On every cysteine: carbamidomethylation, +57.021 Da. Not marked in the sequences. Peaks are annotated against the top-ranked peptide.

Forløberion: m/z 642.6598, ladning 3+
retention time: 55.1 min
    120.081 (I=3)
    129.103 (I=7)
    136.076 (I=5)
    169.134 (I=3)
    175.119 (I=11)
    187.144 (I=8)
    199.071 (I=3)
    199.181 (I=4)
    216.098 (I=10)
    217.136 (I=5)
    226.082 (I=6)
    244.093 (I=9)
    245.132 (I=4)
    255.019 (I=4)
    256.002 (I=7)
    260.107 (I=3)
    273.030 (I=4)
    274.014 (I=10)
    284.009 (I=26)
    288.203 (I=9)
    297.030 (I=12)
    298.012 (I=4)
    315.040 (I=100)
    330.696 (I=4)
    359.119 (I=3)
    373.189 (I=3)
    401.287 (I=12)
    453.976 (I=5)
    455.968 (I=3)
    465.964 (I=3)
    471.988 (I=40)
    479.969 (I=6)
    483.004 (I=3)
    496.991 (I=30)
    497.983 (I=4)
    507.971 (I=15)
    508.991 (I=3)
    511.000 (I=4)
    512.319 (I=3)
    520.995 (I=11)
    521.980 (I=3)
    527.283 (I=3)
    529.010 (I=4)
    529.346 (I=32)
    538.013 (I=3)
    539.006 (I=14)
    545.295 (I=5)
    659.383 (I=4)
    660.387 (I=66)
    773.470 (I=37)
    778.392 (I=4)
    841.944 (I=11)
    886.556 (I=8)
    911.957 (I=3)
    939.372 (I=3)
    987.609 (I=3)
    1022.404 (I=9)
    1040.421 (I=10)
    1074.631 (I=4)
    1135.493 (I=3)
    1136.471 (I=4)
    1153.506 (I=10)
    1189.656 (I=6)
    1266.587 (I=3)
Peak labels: y(5) = 660.387; y(6) = 773.470; y(4) = 529.346; y(3) = 401.287; y(14)++ = 841.944; y(1) = 175.119; b(10) = 1153.506; a(2) = 216.098; b(9) = 1040.421; b(2) = 244.093; y(2) = 288.203; b(9)-H2O = 1022.404; y(7) = 886.556; y(10) = 1189.656; b(2)-H2O = 226.082; int. IM-CO = 217.136; Y immonium = 136.076; y(5)++ = 330.696; int. IM = 245.132; y(11)++ = 659.383; b(10)-NH3 = 1136.471; y(9) = 1074.631; y(4)-NH3 = 512.319; b(8) = 939.372; y(8) = 987.609; b(11) = 1266.587; int. IMQ = 373.189; b(10)-H2O = 1135.493; b(3) = 359.119; int. MQ = 260.107
Potential peptides: {"NEDSYKDSTLIMQLLR": "high"}
Formula: C82H136N22O29S
Precursor error: +0.6 ppm
Bond coverage: 13 of 15
Precursor neutral mass: 1924.958 Da

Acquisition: The analysed material came from Homo sapiens. Fragmentation was carried out by HCD.